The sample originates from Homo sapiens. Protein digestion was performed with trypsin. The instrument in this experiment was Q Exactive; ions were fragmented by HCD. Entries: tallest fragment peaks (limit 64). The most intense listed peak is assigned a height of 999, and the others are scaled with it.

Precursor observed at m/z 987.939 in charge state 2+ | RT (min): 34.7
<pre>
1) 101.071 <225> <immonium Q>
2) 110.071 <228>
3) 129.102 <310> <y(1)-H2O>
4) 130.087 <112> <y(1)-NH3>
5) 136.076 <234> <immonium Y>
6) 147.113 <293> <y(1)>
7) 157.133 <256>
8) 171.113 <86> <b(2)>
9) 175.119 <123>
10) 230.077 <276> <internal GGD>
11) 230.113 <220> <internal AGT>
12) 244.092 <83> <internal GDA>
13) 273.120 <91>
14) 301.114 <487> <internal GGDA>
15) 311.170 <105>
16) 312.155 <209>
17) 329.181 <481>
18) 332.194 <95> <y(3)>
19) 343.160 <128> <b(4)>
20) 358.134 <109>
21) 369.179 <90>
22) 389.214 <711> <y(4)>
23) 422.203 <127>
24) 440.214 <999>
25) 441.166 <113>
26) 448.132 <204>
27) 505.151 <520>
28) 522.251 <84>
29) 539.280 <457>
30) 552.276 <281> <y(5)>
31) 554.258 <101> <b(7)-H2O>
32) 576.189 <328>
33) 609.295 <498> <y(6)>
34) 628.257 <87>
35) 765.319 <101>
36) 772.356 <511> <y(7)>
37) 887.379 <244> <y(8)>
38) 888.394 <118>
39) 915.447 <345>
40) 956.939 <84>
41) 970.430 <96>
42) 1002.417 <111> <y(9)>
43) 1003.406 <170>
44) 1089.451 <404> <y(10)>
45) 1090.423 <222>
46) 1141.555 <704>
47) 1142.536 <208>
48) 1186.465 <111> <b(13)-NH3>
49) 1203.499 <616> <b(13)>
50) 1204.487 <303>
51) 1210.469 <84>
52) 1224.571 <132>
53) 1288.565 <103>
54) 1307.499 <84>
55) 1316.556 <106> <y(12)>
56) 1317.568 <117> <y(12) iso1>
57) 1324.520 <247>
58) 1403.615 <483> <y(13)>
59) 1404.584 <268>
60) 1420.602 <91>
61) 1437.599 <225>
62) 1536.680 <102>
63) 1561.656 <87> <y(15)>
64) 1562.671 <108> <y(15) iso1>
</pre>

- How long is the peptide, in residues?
  Its length is 20 residues.

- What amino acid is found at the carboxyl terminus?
  It is lysine (K).

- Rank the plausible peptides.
  IGGDAGTSLNSN[Deamidated]DYGYGGQK (0.98)